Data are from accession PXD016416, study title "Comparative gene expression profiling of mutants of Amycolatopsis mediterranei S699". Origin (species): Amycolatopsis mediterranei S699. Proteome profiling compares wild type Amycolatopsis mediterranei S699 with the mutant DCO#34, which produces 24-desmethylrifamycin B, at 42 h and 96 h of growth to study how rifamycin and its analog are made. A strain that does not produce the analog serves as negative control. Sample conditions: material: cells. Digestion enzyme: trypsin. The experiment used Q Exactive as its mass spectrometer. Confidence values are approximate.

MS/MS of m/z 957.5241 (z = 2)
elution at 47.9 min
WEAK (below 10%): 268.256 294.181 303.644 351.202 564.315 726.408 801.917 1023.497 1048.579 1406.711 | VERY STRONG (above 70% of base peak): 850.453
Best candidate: LTPPVGATEGTNVLGGVGFK (very likely, 90%)
Mass error: +4.1 ppm; Share of listed intensity explained: 92%; Source protein: Phthiocerol/phthiodiolone dimycocerosyl transferase (RAM_03305, A0A9R0NR74); Species: Amycolatopsis mediterranei; Precursor neutral mass: 1913.034 Da
Ions assigned: y18(2+) (850.453) | y2 (294.181) | y15 (1406.711) | y3 (351.202) | y6 (564.315) | y17(2+) (801.917) | y11 (1048.579)